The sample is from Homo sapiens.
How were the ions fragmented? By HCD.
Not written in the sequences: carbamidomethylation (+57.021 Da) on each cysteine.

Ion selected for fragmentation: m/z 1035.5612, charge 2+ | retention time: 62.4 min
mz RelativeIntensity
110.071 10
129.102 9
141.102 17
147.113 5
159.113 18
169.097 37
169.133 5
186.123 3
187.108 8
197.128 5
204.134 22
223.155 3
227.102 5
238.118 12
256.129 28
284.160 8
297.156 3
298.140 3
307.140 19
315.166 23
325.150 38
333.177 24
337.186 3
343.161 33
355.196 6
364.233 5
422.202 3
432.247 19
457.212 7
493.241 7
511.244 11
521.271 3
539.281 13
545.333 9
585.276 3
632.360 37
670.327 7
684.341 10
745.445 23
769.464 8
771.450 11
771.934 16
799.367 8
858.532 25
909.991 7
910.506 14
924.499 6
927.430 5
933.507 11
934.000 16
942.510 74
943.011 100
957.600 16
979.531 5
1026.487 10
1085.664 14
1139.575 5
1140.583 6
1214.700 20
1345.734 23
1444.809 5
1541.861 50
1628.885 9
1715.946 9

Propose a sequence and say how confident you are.
- SVPASSPVMEQVLLSLVEGK | 0.99

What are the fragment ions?
  129.10 y1-H2O
  147.11 y1
  159.11 a2
  169.10 b2-H2O
  169.13 internal VP-CO
  186.12 y2-H2O
  187.11 b2
  197.13 internal VP
  204.13 y2
  238.12 internal PAS-H2O
  256.13 internal PAS
  284.16 b3
  315.17 y3-H2O
  333.18 y3
  337.19 b4-H2O
  343.16 internal PASS
  355.20 b4
  432.25 y4
  457.21 internal PVME
  539.28 internal PASSPV
  545.33 y5
  632.36 y6
  684.34 internal PVMEQV
  745.45 y7
  858.53 y8
  933.51 y18-H2O(2+)
  934.00 y18-NH3(2+)
  942.51 y18(2+)
  943.01 y18(2+) M+1
  957.60 y9
  1085.66 y10
  1214.70 y11
  1345.73 y12
  1444.81 y13
  1541.86 y14
  1628.89 y15

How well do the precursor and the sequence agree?
Theory gives m/z 1035.5612; the error is then 0.0 ppm.

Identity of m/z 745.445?
The peak at m/z 745.445 is assigned to y7, which represents the last 7 residues (LSLVEGK), charge 1+.